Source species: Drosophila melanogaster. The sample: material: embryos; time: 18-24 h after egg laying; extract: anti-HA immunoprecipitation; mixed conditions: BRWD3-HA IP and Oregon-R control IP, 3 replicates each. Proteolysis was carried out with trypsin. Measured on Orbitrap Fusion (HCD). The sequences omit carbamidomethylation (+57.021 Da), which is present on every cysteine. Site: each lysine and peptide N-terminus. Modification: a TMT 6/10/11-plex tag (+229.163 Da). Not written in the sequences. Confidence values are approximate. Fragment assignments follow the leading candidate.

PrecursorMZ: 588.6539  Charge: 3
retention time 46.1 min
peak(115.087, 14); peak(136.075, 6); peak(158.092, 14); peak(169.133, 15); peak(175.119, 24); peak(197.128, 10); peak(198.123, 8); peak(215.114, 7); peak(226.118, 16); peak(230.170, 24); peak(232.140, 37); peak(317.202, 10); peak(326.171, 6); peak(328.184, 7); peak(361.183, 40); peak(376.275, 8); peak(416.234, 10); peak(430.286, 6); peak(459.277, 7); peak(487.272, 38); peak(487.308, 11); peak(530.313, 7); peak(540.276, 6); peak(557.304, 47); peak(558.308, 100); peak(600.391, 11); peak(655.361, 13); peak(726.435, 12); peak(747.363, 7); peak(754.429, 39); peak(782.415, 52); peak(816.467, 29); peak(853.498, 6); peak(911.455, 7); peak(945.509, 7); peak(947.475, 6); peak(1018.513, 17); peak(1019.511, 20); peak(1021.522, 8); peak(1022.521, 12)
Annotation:
y1-NH3: 158.09
int PV-CO: 169.13
y1: 175.12
int PV: 197.13
int PQ-CO: 198.12
y2-NH3: 215.11
int PQ: 226.12
whole tag: 230.17
y2: 232.14
a1: 317.20
int VEP: 326.17
int VVE: 328.18
y3: 361.18
b2: 416.23
a3: 459.28
b3: 487.27
a4: 530.31
y5-NH3: 540.28
y5: 557.30
b4: 558.31
b5: 655.36
a6: 726.44
b6: 754.43
y7: 782.42
b7: 853.50
y8: 911.46
Peptide matches:
* DAAAPVVEPQPVEGR (confidence 99%)
Theoretical neutral mass: 1762.9417 Da; Precursor mass error: -1.0 ppm; Bond coverage: 11 of 14; Source protein: Phosphate carrier protein, mitochondrial (Mpcp2, Q9XZE4); Neutral mass: 1762.940 Da; Specificity: one end was not made by the enzyme; Order not fixed by the main ion series: D1-A2, P9-Q10, P11-V12